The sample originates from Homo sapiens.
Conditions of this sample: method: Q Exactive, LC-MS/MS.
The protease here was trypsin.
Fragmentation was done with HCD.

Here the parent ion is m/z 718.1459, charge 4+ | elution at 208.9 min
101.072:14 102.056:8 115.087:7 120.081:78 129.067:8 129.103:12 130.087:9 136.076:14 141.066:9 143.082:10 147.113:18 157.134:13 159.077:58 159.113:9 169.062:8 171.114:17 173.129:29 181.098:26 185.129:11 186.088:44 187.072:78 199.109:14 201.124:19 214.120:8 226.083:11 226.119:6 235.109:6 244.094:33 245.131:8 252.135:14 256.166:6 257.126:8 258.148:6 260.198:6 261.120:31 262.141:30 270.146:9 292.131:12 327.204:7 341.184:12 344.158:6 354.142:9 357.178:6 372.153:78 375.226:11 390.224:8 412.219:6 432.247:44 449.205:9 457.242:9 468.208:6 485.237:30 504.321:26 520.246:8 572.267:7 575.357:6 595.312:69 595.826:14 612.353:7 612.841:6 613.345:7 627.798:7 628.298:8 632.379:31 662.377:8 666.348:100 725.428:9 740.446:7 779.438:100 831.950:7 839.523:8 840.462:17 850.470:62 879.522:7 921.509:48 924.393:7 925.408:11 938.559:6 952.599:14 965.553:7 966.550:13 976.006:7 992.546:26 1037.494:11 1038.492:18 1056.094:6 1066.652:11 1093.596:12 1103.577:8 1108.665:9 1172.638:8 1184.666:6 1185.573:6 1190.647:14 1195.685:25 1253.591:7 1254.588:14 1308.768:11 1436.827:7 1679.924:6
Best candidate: DAGQISGLNVLRVINEPTAAALAYGLDK 0.99
Modifications: none
Monoisotopic mass: 2868.5345 Da
Intensity explained: 74%
Bonds covered: 20 of 27
Source protein: Stress-70 protein, mitochondrial (HSPA9, P38646)
Protein positions: 207-234
Organism: Homo sapiens
Residues whose order the peaks leave open: D1-A2, G7-R12, N15-E16
Assignments: 101.072 imm Q, 102.056 imm E, 115.087 internal-AA-CO, 129.067 internal-AG, 129.103 y1-H2O, 130.087 y1-NH3, 136.076 imm Y, 143.082 internal-AA, 147.113 y1, 157.134 internal-AL-CO, 159.077 a2, 169.062 b2-H2O, 171.114 internal-GL, 173.129 internal-IS-CO, 181.098 internal-PT-H2O, 185.129 internal-AL, 186.088 internal-GQ, 187.072 b2, 199.109 internal-PT, 201.124 internal-IS, 214.120 internal-NV, 226.083 b3-H2O, 235.109 internal-AY, 244.094 b3, 252.135 internal-PTA-H2O, 256.166 internal-AAL, 257.126 internal-AGQ, 258.148 internal-ISG, 262.141 y2, 270.146 internal-PTA, 292.131 internal-AYG, 327.204 internal-LNV, 341.184 internal-PTAA, 344.158 a4, 354.142 b4-H2O, 357.178 internal-INE, 372.153 b4, 375.226 y3, 390.224 y7^2+, 412.219 internal-PTAAA, 432.247 y4, 449.205 internal-YGLD, 457.242 a5, 468.208 b5-NH3, 485.237 b5, 572.267 b6, 595.312 y5, 595.826 y12^2+, 612.841 b12^2+, 613.345 b12^2+ iso1, 662.377 b13^2+, 666.348 y6, 779.438 y7, 831.950 b16-NH3^2+, 840.462 b16^2+, 850.470 y8, 921.509 y9, 992.546 y10, 1093.596 y11, 1172.638 y12-H2O, 1190.647 y12, 1436.827 b14, 1679.924 b16